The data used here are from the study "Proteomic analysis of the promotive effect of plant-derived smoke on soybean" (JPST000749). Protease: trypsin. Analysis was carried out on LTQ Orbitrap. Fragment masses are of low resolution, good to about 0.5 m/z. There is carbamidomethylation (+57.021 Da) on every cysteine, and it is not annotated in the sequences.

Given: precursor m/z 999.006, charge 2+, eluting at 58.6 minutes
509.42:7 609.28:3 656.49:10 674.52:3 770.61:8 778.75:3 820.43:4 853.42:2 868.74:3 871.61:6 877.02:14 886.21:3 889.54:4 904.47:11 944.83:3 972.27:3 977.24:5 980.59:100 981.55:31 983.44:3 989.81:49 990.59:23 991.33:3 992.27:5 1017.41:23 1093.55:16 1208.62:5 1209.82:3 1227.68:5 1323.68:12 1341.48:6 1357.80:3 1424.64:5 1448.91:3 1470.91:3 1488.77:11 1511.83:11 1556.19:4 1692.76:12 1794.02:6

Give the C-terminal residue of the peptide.
The residue is lysine (K).

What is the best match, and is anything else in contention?
LMLQSTDDLPLNFGFTGK
Probability: 0.99

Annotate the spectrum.
y9 = 980.59 | prec-H2O²⁺ = 989.81 | y9 isotope = 981.55 | b9 = 1017.41 | y10 = 1093.55 | y16²⁺ = 877.02 | y12 = 1323.68 | b15 = 1692.76 | b13 = 1488.77 | y14 = 1511.83 | b8 = 904.47 | y6 or b6-H2O = 656.49 | y7 = 770.61 | y5 = 509.42 | b12 = 1341.48 | b16 = 1794.02 | y13 = 1424.64 | b11 = 1227.68 | y11 = 1208.62 | y15²⁺ = 820.43 | b6 = 674.52 | b13-H2O = 1470.91

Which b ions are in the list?
b6, b8, b9, b11, b12, b13, b15 and b16.